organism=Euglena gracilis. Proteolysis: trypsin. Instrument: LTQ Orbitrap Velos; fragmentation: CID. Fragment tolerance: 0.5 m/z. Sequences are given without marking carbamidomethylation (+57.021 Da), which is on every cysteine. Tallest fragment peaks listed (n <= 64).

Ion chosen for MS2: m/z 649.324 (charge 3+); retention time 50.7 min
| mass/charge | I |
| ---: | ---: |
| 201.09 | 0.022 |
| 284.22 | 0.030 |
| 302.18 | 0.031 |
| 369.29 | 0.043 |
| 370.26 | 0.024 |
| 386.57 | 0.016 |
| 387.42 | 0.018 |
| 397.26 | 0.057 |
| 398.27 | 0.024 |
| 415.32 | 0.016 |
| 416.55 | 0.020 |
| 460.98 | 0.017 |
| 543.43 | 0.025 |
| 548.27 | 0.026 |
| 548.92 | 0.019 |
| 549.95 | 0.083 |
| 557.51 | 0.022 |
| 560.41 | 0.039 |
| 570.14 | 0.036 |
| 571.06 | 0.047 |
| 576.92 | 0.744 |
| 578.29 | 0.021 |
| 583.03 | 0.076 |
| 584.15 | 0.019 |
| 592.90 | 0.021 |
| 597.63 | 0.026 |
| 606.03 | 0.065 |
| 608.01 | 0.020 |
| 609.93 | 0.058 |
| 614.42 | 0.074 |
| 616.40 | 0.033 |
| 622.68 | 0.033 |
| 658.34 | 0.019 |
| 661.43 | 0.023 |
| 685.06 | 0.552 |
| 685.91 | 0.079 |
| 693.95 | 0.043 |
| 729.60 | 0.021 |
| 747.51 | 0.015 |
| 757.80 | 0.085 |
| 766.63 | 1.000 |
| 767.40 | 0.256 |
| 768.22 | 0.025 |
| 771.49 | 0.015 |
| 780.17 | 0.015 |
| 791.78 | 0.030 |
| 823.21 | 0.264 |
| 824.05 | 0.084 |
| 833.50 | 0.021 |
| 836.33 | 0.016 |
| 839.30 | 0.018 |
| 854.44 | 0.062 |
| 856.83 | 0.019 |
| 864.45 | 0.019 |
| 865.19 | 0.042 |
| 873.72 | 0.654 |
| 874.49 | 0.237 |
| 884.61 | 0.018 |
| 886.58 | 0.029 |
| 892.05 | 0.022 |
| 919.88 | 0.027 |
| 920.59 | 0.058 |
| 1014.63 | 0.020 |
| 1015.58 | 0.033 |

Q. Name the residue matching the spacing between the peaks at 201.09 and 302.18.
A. Difference 101.09, in line with threonine (T) (residue mass 101.05).

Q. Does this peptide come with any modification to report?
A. No, none.

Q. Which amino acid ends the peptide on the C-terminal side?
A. Lysine, i.e. K.

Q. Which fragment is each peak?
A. {"y7": 886.58, "y10^2 +VGA": 557.51, "y11^2 +P": 606.03, "y13^2 +TG": 685.06, "y14^2 +Y": 766.63, "y15^2 +L": 823.21, "y16^2 +T": 873.72, "b2 +AE": 201.09, "b3 +T": 302.18, "b5 +LY": 578.29, "b8 +TGP": 833.50, "y16-18^3": 576.92, "b4-18": 397.26, "y14-18^2 or y14-17^2": 757.80}

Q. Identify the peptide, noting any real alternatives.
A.
1. AETLYTGPVGADADKYFK: very strong